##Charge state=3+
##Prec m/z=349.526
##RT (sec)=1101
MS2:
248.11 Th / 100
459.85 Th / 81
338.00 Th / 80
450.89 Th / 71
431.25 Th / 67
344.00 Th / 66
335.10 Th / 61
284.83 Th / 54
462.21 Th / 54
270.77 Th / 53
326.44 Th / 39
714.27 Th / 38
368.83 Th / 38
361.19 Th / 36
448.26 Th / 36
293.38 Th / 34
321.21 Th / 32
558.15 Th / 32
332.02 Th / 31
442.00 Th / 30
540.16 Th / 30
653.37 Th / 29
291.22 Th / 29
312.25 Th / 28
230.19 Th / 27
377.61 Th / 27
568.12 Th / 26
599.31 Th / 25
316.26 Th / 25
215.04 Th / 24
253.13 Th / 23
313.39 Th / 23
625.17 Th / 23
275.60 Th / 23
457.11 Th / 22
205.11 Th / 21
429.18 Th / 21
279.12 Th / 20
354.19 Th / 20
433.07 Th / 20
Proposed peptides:
  KGFDHTLTK, 0.99
Elemental formula: C47H75N13O14
Theoretical neutral mass: 1045.5556 Da
Share of listed intensity explained: 38%
Protein match: Imidazole glycerol phosphate synthase subunit HisF (hisF, O34727)
Residues whose order the peaks leave open: none
Peak assignments: 248.11 (y2), 291.22 (y5-H2O++), 293.38 (b5++), 361.19 (y3), 431.25 (y7++), 448.26 (b4), 450.89 (b8++), 459.85 (y8++), 462.21 (y4), 599.31 (y5), 714.27 (y6)

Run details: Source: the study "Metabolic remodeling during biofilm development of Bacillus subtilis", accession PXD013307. The sample under study is from Bacillus subtilis subsp. subtilis NCIB 3610 = ATCC 6051 = DSM 10. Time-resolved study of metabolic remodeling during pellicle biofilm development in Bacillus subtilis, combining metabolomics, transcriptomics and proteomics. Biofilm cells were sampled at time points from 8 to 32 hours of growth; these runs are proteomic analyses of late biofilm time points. The peptides result from digestion with trypsin. Note that fragmentation was by HCD. Fragments were measured at unit resolution, so match them within 0.5 m/z.